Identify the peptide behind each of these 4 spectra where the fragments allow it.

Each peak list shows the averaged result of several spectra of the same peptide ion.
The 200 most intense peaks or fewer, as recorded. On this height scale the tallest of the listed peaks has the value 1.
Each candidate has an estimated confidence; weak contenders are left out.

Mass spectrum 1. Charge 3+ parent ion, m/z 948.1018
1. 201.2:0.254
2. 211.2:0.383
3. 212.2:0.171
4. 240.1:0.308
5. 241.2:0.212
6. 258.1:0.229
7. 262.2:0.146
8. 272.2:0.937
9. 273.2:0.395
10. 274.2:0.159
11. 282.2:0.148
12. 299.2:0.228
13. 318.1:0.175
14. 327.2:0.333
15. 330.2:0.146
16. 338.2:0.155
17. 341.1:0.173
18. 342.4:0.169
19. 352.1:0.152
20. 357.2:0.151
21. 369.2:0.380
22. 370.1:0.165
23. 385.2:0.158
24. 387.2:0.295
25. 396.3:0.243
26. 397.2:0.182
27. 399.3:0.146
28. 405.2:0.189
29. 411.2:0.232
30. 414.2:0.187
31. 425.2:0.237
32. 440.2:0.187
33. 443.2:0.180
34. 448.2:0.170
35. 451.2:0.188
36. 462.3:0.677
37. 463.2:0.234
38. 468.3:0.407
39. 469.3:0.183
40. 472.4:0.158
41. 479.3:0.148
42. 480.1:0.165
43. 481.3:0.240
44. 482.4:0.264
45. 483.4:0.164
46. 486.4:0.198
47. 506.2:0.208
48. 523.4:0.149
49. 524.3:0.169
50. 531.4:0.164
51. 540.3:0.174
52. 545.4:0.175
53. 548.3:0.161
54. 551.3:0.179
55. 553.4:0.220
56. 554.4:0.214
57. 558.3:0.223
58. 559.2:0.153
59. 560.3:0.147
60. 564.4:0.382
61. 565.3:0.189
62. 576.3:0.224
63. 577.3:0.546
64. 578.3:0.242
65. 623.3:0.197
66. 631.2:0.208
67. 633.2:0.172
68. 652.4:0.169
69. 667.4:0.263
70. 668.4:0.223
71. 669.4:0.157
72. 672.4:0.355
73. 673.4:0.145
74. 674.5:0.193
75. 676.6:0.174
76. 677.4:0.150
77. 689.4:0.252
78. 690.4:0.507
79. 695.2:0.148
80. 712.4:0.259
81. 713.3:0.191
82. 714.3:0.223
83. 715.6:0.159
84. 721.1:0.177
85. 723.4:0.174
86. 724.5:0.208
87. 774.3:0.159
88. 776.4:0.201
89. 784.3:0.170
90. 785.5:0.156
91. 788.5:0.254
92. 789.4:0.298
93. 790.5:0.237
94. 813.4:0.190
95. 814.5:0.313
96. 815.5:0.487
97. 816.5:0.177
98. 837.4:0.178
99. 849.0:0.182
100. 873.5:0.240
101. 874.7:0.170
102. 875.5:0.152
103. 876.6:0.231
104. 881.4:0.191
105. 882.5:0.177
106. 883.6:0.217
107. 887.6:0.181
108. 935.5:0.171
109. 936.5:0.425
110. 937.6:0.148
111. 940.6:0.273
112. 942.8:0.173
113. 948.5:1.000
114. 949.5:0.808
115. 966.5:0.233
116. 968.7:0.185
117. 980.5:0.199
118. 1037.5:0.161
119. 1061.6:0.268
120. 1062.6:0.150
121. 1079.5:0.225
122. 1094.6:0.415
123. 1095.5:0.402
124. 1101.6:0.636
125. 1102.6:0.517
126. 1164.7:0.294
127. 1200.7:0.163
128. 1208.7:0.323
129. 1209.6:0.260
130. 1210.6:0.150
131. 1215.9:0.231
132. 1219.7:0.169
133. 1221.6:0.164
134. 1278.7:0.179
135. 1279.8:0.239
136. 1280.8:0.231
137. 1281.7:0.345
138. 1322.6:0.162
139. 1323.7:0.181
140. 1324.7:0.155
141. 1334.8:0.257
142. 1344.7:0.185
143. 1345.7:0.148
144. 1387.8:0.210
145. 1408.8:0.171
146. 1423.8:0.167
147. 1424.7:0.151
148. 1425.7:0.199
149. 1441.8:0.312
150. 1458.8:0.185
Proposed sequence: E(pyro)QEVYM(ox)GEIPLMTDNGTFVIN(deam)GTER, probability 75%; E(pyro)QEVYMGEIPLM(ox)TDNGTFVIN(deam)GTER, probability 25%
Too few site-determining ions to place the modification firmly.
Peak labels for the leading candidate:
- 240.1: b2
- 341.1: a3
- 352.1: b3-17
- 369.2: b3
- 405.2: y3
- 451.2: b4-17
- 462.3: y4
- 463.2: y4 isotope
- 468.3: b4
- 577.3: y5
- 578.3: y5 isotope
- 690.4: y6
- 789.4: y7
- 883.6: y16(2+)
- 936.5: y8
- 937.6: y8 isotope
- 1037.5: y9
- 1094.6: y10
- 1208.7: y11
- 1209.6: y11 isotope
- 1219.7: b22(2+)
- 1323.7: y12
- 1324.7: y12 isotope
- 1334.8: b24(2+)

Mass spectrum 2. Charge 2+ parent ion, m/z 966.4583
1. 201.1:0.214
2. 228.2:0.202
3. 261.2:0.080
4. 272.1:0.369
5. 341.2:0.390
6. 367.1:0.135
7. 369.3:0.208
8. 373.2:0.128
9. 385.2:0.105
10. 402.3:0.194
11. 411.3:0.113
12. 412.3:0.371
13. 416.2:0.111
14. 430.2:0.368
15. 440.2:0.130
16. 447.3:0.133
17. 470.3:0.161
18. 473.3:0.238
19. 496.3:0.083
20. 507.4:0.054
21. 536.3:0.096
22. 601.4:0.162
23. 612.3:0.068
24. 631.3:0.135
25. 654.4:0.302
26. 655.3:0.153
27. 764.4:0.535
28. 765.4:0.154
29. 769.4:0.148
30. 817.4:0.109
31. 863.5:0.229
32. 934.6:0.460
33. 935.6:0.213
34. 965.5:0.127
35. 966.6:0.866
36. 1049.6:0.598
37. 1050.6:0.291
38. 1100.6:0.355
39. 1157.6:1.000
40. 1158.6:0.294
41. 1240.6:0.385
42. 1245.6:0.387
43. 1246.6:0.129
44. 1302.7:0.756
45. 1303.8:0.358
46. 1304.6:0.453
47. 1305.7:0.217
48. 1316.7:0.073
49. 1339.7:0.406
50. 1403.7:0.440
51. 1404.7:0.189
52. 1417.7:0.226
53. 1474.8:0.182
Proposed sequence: AEAAN(deam)GN(deam)GPVDAVYQAINR, probability 99%
Peak labels:
- 201.1: b2
- 272.1: b3
- 385.2: y3-17
- 402.3: y3
- 430.2: a5
- 440.2: b5-18
- 473.3: y4
- 601.4: y5
- 612.3: b7-18
- 764.4: y6
- 765.4: y6 isotope
- 863.5: y7
- 934.6: y8
- 935.6: y8 isotope
- 1049.6: y9
- 1050.6: y9 isotope
- 1245.6: y11
- 1246.6: y11 isotope
- 1302.7: y12
- 1303.8: y12 isotope
- 1417.7: y13
- 1474.8: y14

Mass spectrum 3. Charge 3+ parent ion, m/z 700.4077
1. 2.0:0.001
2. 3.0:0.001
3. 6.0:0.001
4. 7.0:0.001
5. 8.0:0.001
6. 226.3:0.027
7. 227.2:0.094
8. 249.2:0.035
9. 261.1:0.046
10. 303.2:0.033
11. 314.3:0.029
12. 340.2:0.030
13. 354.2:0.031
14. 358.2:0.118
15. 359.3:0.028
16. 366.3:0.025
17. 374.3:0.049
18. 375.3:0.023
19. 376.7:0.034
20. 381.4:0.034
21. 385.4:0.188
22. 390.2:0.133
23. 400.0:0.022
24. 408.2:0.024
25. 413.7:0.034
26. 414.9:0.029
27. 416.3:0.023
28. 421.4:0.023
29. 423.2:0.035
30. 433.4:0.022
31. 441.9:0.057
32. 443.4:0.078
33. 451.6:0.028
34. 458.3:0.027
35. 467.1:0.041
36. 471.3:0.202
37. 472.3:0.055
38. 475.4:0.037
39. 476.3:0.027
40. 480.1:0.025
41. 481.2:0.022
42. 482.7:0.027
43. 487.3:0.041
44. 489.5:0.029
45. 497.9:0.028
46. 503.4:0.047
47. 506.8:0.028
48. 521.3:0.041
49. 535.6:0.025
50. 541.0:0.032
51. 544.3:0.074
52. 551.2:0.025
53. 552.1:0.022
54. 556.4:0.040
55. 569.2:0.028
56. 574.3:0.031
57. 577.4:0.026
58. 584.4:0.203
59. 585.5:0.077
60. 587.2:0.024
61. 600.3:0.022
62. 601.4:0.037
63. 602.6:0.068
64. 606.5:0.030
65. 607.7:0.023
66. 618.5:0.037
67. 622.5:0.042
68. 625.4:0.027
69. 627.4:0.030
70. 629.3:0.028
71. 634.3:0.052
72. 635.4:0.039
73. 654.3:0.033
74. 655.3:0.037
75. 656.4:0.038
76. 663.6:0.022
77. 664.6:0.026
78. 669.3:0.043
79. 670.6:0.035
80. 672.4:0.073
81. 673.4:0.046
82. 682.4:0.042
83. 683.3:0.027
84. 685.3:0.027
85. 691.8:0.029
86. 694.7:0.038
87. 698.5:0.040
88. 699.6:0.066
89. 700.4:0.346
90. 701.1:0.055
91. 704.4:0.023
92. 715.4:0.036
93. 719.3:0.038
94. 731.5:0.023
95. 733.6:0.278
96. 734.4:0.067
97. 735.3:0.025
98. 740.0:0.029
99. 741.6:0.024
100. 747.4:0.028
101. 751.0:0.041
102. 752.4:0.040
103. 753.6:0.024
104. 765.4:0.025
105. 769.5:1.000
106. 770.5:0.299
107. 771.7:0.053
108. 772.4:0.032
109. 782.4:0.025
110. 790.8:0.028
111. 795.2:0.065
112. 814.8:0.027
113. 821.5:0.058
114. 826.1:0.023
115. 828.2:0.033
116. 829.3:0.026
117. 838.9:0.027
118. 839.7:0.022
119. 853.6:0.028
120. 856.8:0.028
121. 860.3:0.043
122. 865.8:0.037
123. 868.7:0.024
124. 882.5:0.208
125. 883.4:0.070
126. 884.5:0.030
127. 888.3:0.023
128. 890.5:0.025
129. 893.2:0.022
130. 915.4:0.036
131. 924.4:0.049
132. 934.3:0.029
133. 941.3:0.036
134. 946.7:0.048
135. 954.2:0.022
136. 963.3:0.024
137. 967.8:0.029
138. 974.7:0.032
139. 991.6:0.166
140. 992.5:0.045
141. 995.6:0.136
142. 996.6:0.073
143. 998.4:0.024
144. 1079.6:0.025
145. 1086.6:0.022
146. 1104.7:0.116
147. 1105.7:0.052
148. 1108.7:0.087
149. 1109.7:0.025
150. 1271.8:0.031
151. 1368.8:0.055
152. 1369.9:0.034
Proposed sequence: LIYLMPPYIILPQQLQR, probability 99%
Peak labels:
- 227.2: b2
- 303.2: y2
- 385.4: y6(2+)
- 390.2: b3
- 416.3: y3
- 503.4: b4
- 544.3: y4
- 634.3: b5
- 672.4: y5
- 731.5: b6
- 733.6: y12(2+)
- 769.5: y6
- 770.5: y6 isotope
- 882.5: y7
- 883.4: y7 isotope
- 991.6: b8
- 992.5: b8 isotope
- 995.6: y8
- 996.6: y8 isotope
- 1104.7: b9
- 1105.7: b9 isotope
- 1108.7: y9
- 1109.7: y9 isotope
- 1271.8: y10
- 1368.8: y11
- 1369.9: y11 isotope

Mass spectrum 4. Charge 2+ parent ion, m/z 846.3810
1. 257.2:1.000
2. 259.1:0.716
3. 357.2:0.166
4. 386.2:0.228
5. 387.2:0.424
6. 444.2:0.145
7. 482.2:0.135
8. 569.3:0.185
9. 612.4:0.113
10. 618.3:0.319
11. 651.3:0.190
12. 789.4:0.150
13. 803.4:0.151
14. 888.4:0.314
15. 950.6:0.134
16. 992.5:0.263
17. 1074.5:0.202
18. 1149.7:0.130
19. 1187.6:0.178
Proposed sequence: Q(pyro)LEEQGYGWLTEQQ, probability 60%
Peak labels:
- 257.2: y2-18
- 386.2: y3-18
- 387.2: y3-17
- 618.3: y5
- 651.3: b6-17
- 803.4: a7
- 888.4: b8
- 1074.5: b9
- 1187.6: b10

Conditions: Sampled organism(s): Escherichia coli. The technique used to fragment the peptides was HCD. The fragment scans are low resolution (about ±0.5 m/z).